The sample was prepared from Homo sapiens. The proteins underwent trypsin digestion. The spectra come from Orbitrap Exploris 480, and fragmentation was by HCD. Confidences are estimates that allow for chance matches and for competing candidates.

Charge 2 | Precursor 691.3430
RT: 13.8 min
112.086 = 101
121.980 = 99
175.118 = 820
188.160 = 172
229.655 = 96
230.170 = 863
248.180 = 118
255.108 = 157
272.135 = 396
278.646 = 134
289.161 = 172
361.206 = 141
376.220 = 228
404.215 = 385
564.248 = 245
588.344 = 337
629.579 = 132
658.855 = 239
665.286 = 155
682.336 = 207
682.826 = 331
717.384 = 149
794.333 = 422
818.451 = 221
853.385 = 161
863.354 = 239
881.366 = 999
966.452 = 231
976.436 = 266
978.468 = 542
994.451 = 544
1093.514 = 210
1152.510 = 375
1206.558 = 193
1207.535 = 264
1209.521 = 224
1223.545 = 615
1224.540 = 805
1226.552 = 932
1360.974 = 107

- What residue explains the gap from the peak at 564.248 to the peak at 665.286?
  The two peaks differ by 101.038; this matches threonine (T), residue mass 101.048.

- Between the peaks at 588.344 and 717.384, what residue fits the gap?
  The separation is 129.040, consistent with glutamate (E) at residue mass 129.043.

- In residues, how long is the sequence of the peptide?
  It has 9 residues.

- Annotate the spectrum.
  y1 175.118
y2 289.161
y5 588.344
y6 717.384
y8 978.468
b1 404.215
b2 564.248
b3 665.286
b4 794.333
b5 881.366
b6 994.451
b7 1093.514
y2-NH3 272.135
b5-H2O 863.354
b6-H2O 976.436
a1 376.220
a6 966.452
p-H2O++ 682.336
p-NH3++ 682.826
immonium R-NH3 112.086
cleaved tag 230.170

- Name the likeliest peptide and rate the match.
  (tmt)-C(pam)C(cam)TESLVNR
Estimated probability: 0.90

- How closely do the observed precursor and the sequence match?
  Calc. m/z 691.3419, error +1.6 ppm.

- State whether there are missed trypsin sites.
  There are none.

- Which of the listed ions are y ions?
  y1, y2, y5, y6 and y8.